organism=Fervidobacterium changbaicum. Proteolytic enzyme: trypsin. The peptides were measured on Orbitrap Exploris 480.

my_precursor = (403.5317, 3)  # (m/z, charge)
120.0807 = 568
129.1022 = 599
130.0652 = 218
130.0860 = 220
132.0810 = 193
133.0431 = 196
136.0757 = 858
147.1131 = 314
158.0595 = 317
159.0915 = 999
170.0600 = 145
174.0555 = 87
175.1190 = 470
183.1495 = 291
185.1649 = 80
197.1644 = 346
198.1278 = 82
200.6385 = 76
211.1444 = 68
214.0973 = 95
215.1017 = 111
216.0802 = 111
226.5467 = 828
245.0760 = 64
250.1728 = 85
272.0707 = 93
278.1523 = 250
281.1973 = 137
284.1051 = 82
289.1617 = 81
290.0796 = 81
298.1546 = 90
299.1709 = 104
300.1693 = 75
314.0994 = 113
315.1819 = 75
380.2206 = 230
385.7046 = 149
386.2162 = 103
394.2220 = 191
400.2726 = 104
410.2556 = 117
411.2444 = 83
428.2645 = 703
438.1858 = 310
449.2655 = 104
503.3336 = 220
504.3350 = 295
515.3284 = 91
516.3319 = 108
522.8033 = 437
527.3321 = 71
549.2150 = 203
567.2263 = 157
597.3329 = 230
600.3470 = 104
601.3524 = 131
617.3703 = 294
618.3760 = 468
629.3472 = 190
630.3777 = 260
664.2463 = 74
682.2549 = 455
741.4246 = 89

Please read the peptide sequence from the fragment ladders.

The precursor has m/z 403.5317 and charge 3+, which gives a neutral mass of 1207.573 Da.

y-ion ladder, read starting at the C-terminus, from H2O plus a proton (19.018):
y1 147.1131: +128.0953 = K
y2 278.1523: +131.0392 = M
y3 438.1858: +160.0335 = C(+57.02)
y4 567.2263: +129.0405 = E
y5 682.2549: +115.0286 = D
Whole peptide (MH+) minus the last y ion: 526.33 = a gap that this step does not resolve

Start at 1.007 (a proton) and follow the b series from the N-terminus:
b2 315.1819: +314.1746 = perhaps K + W (order unknown)
b3 428.2645: +113.0826 = L/I
b4 527.3321: +99.0676 = V

These singly charged ions give only part of the sequence: <314.1746>LVDEC(+57.02)MK. Leu and Ile weigh the same, so both are written L.

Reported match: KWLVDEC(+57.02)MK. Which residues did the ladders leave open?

KW accounts for the 314.1746 gap (calc. 314.174).
Total: 1207.573 Da calculated, 1207.573 Da from the precursor.

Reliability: firm
Explained peaks: 147.1131 -> y1, 278.1523 -> y2, 438.1858 -> y3, 567.2263 -> y4, 682.2549 -> y5, 315.1819 -> b2, 428.2645 -> b3, 527.3321 -> b4, 129.1022 -> y1-H2O, 130.0860 -> y1-NH3, 549.2150 -> y4-H2O, 664.2463 -> y5-H2O, 298.1546 -> b2-NH3, 410.2556 -> b3-H2O, 411.2444 -> b3-NH3, 400.2726 -> a3, 133.0431 -> Imm-C(cam), 159.0915 -> Imm-W